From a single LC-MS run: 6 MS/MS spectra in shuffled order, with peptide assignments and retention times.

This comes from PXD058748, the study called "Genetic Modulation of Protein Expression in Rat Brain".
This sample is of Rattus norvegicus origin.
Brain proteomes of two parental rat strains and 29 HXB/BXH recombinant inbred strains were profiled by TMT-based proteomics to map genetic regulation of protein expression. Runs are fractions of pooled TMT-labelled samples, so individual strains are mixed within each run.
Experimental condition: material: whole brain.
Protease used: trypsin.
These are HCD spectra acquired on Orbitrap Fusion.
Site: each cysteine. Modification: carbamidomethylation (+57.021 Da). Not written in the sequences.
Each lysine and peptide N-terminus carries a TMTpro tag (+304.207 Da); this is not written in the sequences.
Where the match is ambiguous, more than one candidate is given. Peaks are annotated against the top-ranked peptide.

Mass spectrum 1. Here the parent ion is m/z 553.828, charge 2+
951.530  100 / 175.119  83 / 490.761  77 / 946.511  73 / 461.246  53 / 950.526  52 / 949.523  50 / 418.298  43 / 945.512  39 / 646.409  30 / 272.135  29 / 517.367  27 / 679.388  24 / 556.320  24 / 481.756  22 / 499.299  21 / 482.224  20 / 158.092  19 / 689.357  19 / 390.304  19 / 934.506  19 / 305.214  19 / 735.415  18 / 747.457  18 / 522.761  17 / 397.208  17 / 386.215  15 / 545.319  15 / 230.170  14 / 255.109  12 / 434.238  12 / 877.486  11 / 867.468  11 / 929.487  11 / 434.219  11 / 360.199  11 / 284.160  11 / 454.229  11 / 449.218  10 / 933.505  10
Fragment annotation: 175.12 y_1, 461.25 y_4, 418.30 b_1, 646.41 b_3, 272.14 y_2-17, 517.37 b_2, 158.09 y_1-17, 689.36 y_6, 390.30 a_1, 305.21 whole tag, 747.46 b_4, 545.32 precursor-17^2, 360.20 y_3
Proposed sequence: IVETANR
Conf.: probable
Eluted at 19.0 min

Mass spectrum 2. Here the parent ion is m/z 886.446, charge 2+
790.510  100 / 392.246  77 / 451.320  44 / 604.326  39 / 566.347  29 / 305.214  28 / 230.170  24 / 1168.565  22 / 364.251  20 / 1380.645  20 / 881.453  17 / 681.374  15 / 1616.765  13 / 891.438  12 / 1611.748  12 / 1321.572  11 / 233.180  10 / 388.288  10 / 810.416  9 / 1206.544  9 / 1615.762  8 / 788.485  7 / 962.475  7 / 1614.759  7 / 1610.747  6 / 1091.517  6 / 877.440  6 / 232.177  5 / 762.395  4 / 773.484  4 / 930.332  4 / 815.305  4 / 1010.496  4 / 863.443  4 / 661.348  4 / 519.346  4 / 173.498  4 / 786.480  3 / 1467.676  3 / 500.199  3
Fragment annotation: 392.25 b_1, 451.32 y_1, 604.33 b_3, 566.35 y_2, 305.21 whole tag, 1168.57 y_8, 364.25 a_1, 1380.65 y_10, 881.45 y_5, 681.37 y_3, 891.44 b_6, 1321.57 b_10, 810.42 y_4, 1206.54 b_9, 962.48 b_7, 1091.52 b_8, 877.44 precursor-18^2, 762.40 b_5, 1010.50 y_6, 863.44 y_5-18, 661.35 b_4, 500.20 PDGTE internal
Proposed sequence: SPDGTEAEDDK
Conf.: confident
Eluted at 16.8 min

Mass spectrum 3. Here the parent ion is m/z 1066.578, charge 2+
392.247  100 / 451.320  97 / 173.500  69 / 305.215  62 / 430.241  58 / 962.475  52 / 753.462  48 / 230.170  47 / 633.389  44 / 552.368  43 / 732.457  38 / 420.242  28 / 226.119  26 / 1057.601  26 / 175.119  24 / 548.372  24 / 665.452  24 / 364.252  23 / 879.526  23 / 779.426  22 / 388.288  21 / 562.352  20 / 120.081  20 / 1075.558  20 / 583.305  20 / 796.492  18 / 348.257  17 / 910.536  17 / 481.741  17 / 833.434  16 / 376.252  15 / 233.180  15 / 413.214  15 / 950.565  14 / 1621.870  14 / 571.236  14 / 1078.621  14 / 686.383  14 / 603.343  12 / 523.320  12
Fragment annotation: 392.25 b_1, 451.32 y_1, 305.22 whole tag, 962.48 b_6, 552.37 y_2, 1057.60 y_6, 665.45 y_3, 364.25 a_1, 120.08 imm(F), 1075.56 b_7, 796.49 y_4, 910.54 y_5, 833.43 b_5, 571.24 PNTEE internal, 686.38 b_4-18, 603.34 b_3
Proposed sequence: SPNTEEIFNMLTK
Conf.: confident
Eluted at 92.6 min

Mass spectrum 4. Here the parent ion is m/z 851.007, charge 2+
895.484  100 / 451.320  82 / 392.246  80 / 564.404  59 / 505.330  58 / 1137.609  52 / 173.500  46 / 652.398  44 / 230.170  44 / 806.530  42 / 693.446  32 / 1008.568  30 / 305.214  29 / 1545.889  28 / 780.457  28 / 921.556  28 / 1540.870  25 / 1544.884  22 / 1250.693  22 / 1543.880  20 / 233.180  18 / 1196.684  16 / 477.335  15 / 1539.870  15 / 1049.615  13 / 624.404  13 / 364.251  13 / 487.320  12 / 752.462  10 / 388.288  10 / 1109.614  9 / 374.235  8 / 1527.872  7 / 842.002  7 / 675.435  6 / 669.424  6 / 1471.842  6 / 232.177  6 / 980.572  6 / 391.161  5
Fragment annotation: 895.48 b_5, 451.32 y_1, 392.25 b_1, 564.40 y_2, 505.33 b_2, 1137.61 b_7, 652.40 b_3, 806.53 y_4, 693.45 y_3, 1008.57 b_6, 305.21 whole tag, 780.46 b_4, 921.56 y_5, 1250.69 b_8, 1196.68 y_7, 477.34 a_2, 1049.62 y_6, 624.40 a_3, 364.25 a_1, 487.32 b_2-18, 752.46 a_4, 1109.61 a_7, 842.00 precursor-18^2, 675.44 y_3-18, 980.57 a_6, 391.16 FQD internal
Proposed sequence: SLFQDLELK
Conf.: confident
Eluted at 90.8 min

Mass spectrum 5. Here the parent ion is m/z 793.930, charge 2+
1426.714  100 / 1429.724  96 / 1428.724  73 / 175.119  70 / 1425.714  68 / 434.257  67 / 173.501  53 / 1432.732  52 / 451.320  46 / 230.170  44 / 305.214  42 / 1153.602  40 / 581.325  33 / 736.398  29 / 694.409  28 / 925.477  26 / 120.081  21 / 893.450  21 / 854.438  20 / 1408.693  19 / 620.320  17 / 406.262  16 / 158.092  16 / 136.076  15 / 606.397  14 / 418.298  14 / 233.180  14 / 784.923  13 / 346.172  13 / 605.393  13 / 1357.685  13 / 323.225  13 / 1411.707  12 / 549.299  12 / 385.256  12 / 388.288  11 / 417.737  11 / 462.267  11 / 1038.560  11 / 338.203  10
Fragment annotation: 175.12 y_1, 434.26 b_1, 305.21 whole tag, 1153.60 y_10, 581.33 b_2, 694.41 b_3, 925.48 b_5, 120.08 imm(F), 893.45 y_8, 854.44 b_4, 406.26 a_1, 158.09 y_1-17, 784.92 precursor-18^2, 346.17 y_3-17, 549.30 y_5, 462.27 y_4, 1038.56 b_6
Proposed sequence: EFICALSVTSR
Conf.: confident
Eluted at 69.2 min

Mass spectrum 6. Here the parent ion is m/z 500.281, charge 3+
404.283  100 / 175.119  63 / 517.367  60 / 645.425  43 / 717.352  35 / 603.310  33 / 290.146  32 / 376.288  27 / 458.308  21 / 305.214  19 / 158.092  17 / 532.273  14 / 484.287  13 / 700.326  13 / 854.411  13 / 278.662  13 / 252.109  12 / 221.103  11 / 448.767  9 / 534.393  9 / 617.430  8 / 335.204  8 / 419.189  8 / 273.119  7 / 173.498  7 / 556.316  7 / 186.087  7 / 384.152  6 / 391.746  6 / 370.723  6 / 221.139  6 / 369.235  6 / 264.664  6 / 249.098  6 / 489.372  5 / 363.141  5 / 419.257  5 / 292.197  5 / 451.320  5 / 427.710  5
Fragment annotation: 404.28 b_1, 175.12 y_1, 517.37 b_2, 645.43 b_3, 717.35 y_6, 603.31 y_5, 290.15 y_2, 376.29 a_1, 305.21 whole tag, 158.09 y_1-17, 532.27 y_4, 484.29 b_6^2, 700.33 y_6-17, 854.41 y_7, 252.11 HN internal, 448.77 b_5^2, 617.43 a_3, 419.19 y_3, 273.12 y_2-17, 186.09 NA internal, 391.75 b_4^2, 489.37 a_2, 427.71 y_7^2
Proposed sequence: VIQHNALEDR
Conf.: confident
Eluted at 21.2 min